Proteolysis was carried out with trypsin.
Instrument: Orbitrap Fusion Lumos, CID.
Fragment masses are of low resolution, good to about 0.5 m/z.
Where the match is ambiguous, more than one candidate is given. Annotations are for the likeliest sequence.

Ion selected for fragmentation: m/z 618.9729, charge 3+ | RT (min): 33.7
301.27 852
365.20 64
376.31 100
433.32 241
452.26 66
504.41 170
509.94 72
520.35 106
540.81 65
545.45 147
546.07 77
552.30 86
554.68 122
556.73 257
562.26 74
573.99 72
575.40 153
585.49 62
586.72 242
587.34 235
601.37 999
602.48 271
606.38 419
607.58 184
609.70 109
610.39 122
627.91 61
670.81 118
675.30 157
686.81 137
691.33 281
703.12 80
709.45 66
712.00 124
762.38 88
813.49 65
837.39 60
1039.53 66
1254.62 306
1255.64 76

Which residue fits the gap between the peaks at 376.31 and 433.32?
Taking the difference yields 57.01, in agreement with glycine (G), residue mass 57.02.

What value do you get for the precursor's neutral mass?
Mass (neutral) 1853.897 Da, computed as (m/z − 1.00728) × 3.

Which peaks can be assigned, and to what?
y(1) = 376.31 | y(2) = 433.32 | y(3) = 504.41 | y(4) = 601.37 | y(5)(2+) = 365.20 | y(7)(2+) = 452.26 | y(8)(2+) = 509.94 | y(9)(2+) = 573.99 | y(14)(2+) = 813.49 | b(6) = 562.26 | b(7) = 709.45 | b(8) = 837.39 | b(10) = 1039.53 | b(10)(2+) = 520.35 | b(12) = 1254.62 | b(12)(2+) = 627.91 | b(14)(2+) = 712.00 | b(11)-H2O(2+) = 554.68 | b(14)-H2O(2+) = 703.12 | b(3) or y(4)(2+) = 301.27 | b(7)-H2O or y(11)(2+) = 691.33 | y(4) 13C = 602.48 | b(12) 13C = 1255.64

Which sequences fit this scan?
TQASSSFQDSSQPAGK(+229.16)
Certainty: confident, 99%